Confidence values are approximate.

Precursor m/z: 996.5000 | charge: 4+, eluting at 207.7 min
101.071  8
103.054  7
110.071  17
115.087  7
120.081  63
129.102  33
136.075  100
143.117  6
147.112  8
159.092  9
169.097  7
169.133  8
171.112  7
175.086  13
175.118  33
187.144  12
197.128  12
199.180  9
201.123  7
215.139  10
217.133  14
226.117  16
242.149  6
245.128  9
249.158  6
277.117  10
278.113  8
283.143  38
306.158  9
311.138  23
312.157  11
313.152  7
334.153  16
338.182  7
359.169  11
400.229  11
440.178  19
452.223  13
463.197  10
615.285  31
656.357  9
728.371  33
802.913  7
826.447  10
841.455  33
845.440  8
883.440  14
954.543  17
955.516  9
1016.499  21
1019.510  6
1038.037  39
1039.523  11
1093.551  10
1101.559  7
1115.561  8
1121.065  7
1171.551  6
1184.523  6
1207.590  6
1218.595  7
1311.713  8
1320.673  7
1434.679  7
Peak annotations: 136.075 Y immonium | 120.081 F immonium | 283.143 internal FY-CO | 841.455 y_6 | 175.118 y_1 | 728.371 y_5 | 615.285 y_4 | 311.138 internal FY | 954.543 y_7 | 452.223 y_3 | 197.128 internal VP | 312.157 internal PVD | 400.229 a_3 | 826.447 b_6 | 656.357 b_11++ | 159.092 W immonium | 278.113 internal YN | 1311.713 b_11 | 169.133 internal VP-CO | 101.071 a_1 | 169.097 internal PA | 338.182 y_2 | 242.149 b_2
Top candidate: QIWRIEGSNKVPVDPATYGQFYGGDSYIILYNYR [highly likely, 90%]
Molecular formula: C185H268N46O53; Mass error: +0.5 ppm; Protein's organism: Homo sapiens; Observed mass: 3981.971 Da

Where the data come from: Source organism: Homo sapiens. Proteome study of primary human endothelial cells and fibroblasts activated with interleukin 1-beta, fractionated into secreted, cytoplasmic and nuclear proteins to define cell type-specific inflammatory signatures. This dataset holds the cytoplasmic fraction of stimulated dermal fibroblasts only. Experimental condition: material: primary fibroblasts; treatment: interleukin 1-beta; extract: cytoplasmic fraction; method: Q Exactive, data-dependent, label-free. Enzyme used for proteolysis: trypsin. Fragmentation | HCD.